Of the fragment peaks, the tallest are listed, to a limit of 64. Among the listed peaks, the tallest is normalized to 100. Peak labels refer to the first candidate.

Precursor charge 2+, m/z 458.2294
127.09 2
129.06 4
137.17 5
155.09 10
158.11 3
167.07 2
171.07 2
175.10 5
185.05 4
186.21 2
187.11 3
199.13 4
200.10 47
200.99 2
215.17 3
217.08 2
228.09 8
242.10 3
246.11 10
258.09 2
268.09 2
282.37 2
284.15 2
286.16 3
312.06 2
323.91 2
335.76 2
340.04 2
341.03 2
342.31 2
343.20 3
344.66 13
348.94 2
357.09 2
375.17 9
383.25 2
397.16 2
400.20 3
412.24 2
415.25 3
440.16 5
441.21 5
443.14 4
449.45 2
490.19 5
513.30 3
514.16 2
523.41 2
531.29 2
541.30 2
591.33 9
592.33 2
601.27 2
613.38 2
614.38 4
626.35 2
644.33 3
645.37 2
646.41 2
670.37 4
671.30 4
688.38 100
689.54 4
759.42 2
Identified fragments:
129.06 → b1
158.11 → y1-NH3
175.10 → y1
200.10 → a2
246.11 → y2
344.66 → y6(2+)
357.09 → y3-H2O
375.17 → y3
490.19 → y4
513.30 → a5
591.33 → y5
592.33 → y5 iso1
688.38 → y6
689.54 → y6 iso1
Proposed peptide: (cam)-AVPTDEAR 0.85; something else 0.15
Mods: carbamidomethylation on the N-terminus
Error: -1.7 ppm
Intensity explained: 61%
Backbone bonds with an ion: 7 of 7
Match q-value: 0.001
Residues whose order the peaks leave open: none

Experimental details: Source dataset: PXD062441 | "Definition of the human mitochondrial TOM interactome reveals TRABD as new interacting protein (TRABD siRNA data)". Derived from Homo sapiens. Conditions of this sample: strain: HEK293 Flp-In T-REx; material: whole cell lysate; medium: SILAC DMEM high glucose with 10% dialyzed FBS; time: 72 h after siRNA transfection; silac mix: TRABD siRNA versus non-targeting siRNA. Peptides were produced with trypsin as the protease. Spectra were acquired by HCD fragmentation; the instrument was Orbitrap Ascend. The fragment scans are low resolution (about ±0.5 m/z).